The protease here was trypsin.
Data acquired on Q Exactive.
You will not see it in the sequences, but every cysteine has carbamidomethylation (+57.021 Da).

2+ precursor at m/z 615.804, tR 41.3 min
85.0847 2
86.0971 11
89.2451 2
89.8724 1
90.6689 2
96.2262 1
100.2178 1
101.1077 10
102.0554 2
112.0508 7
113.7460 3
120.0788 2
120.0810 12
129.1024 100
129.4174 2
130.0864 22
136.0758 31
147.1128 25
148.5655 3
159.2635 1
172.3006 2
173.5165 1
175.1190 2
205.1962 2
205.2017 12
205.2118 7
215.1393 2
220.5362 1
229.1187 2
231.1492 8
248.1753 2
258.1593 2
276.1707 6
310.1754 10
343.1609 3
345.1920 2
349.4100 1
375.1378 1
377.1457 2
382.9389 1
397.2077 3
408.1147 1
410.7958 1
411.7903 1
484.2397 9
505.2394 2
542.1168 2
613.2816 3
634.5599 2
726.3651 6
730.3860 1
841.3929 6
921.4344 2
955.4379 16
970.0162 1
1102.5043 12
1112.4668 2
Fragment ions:
147.1128 → y1
310.1754 → y2
397.2077 → y3
484.2397 → y4
613.2816 → y5
726.3651 → y6
841.3929 → y7
955.4379 → y8
1102.5043 → y9
276.1707 → b2
505.2394 → b4
921.4344 → b8
129.1024 → y1-H2O
130.0864 → y1-NH3
258.1593 → b2-H2O
101.1077 → a1
248.1753 → a2
229.1187 → int(DL)
343.1609 → int(NDL)
377.1457 → int(FND)
86.0971 → immonium L/I
102.0554 → immonium E
120.0810 → immonium F
136.0758 → immonium Y
Interpretation: KFNDLESSYK
How sure: 99%
Other candidates: none in contention
Elemental formula: C55H83N13O19
Theoretical neutral mass: 1229.5928 Da
Share of listed intensity explained: 78%
Residues whose order the peaks leave open: none